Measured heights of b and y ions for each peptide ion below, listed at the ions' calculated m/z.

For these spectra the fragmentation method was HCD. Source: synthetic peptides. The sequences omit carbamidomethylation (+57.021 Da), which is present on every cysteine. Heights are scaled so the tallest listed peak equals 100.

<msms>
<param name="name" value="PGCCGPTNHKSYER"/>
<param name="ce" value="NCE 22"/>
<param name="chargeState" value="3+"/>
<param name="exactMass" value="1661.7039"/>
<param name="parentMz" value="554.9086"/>
<peakList>
<ion mz="175.119" intensity="1" ion="y_1+"/>
<ion mz="315.112" intensity="1" ion="b_3+"/>
<ion mz="410.209" intensity="1" ion="y_6++"/>
<ion mz="491.187" intensity="1" ion="b_9++"/>
<ion mz="554.257" intensity="3" ion="y_4+"/>
<ion mz="555.234" intensity="100" ion="b_10++"/>
<ion mz="594.791" intensity="1" ion="y_10++"/>
<ion mz="674.807" intensity="1" ion="y_11++"/>
<ion mz="682.352" intensity="1" ion="y_5+"/>
<ion mz="744.803" intensity="1" ion="b_13++"/>
<ion mz="754.822" intensity="1" ion="y_12++"/>
<ion mz="783.333" intensity="1" ion="y_13++"/>
</peakList>
</msms>

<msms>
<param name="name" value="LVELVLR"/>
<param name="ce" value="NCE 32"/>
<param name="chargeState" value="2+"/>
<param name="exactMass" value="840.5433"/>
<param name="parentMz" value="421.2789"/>
<peakList>
<ion mz="175.119" intensity="14" ion="y_1+"/>
<ion mz="213.160" intensity="17" ion="b_2+"/>
<ion mz="288.203" intensity="7" ion="y_2+"/>
<ion mz="342.202" intensity="8" ion="b_3+"/>
<ion mz="387.271" intensity="9" ion="y_3+"/>
<ion mz="455.286" intensity="1" ion="b_4+"/>
<ion mz="500.355" intensity="25" ion="y_4+"/>
<ion mz="629.398" intensity="100" ion="y_5+"/>
<ion mz="728.466" intensity="21" ion="y_6+"/>
</peakList>
</msms>

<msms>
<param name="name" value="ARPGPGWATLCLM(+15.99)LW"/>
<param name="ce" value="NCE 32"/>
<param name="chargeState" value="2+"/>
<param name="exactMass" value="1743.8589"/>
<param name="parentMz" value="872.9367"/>
<peakList>
<ion mz="205.097" intensity="61" ion="y_1+"/>
<ion mz="228.146" intensity="58" ion="b_2+"/>
<ion mz="318.181" intensity="72" ion="y_2+"/>
<ion mz="382.220" intensity="6" ion="b_4+"/>
<ion mz="447.733" intensity="10" ion="b_9++"/>
<ion mz="465.217" intensity="19" ion="y_3+"/>
<ion mz="504.275" intensity="14" ion="b_10++"/>
<ion mz="536.294" intensity="6" ion="b_6+"/>
<ion mz="578.301" intensity="5" ion="y_4+"/>
<ion mz="584.290" intensity="81" ion="b_11++"/>
<ion mz="640.832" intensity="100" ion="b_12++"/>
<ion mz="714.350" intensity="88" ion="b_13++"/>
<ion mz="722.373" intensity="27" ion="b_7+"/>
<ion mz="770.892" intensity="17" ion="b_14++"/>
<ion mz="793.410" intensity="25" ion="b_8+"/>
<ion mz="894.458" intensity="25" ion="b_9+"/>
<ion mz="1007.542" intensity="72" ion="b_10+"/>
<ion mz="1167.573" intensity="61" ion="b_11+"/>
<ion mz="1280.657" intensity="60" ion="b_12+"/>
<ion mz="1427.692" intensity="47" ion="b_13+"/>
<ion mz="1517.728" intensity="10" ion="y_13+"/>
<ion mz="1540.776" intensity="7" ion="b_14+"/>
</peakList>
</msms>

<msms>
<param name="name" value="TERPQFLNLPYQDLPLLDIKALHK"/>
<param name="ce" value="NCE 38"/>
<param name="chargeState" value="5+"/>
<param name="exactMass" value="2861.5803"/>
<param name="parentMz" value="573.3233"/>
<peakList>
<ion mz="147.113" intensity="17" ion="y_1+"/>
<ion mz="231.098" intensity="8" ion="b_2+"/>
<ion mz="284.172" intensity="43" ion="y_2+"/>
<ion mz="298.698" intensity="2" ion="y_5++"/>
<ion mz="306.659" intensity="10" ion="b_5++"/>
<ion mz="355.240" intensity="15" ion="y_6++"/>
<ion mz="380.193" intensity="20" ion="b_6++"/>
<ion mz="383.245" intensity="4" ion="y_10+++"/>
<ion mz="387.199" intensity="21" ion="b_3+"/>
<ion mz="397.256" intensity="14" ion="y_3+"/>
<ion mz="412.753" intensity="4" ion="y_7++"/>
<ion mz="436.735" intensity="29" ion="b_7++"/>
<ion mz="468.293" intensity="33" ion="y_4+"/>
<ion mz="469.295" intensity="29" ion="y_8++"/>
<ion mz="484.251" intensity="4" ion="b_4+"/>
<ion mz="493.756" intensity="77" ion="b_8++"/>
<ion mz="525.837" intensity="14" ion="y_9++"/>
<ion mz="550.298" intensity="75" ion="b_9++"/>
<ion mz="574.364" intensity="100" ion="y_10++"/>
<ion mz="588.673" intensity="2" ion="y_15+++"/>
<ion mz="596.388" intensity="28" ion="y_5+"/>
<ion mz="598.825" intensity="8" ion="b_10++"/>
<ion mz="612.310" intensity="38" ion="b_5+"/>
<ion mz="630.906" intensity="8" ion="y_11++"/>
<ion mz="688.419" intensity="7" ion="y_12++"/>
<ion mz="709.472" intensity="23" ion="y_6+"/>
<ion mz="752.448" intensity="6" ion="y_13++"/>
<ion mz="759.378" intensity="53" ion="b_6+"/>
<ion mz="824.499" intensity="38" ion="y_7+"/>
<ion mz="833.980" intensity="2" ion="y_14++"/>
<ion mz="872.462" intensity="27" ion="b_7+"/>
<ion mz="882.506" intensity="1" ion="y_15++"/>
<ion mz="937.583" intensity="38" ion="y_8+"/>
<ion mz="986.505" intensity="92" ion="b_8+"/>
<ion mz="1050.667" intensity="13" ion="y_9+"/>
<ion mz="1099.589" intensity="39" ion="b_9+"/>
<ion mz="1147.720" intensity="31" ion="y_10+"/>
<ion mz="1260.804" intensity="2" ion="y_11+"/>
<ion mz="1375.831" intensity="3" ion="y_12+"/>
</peakList>
</msms>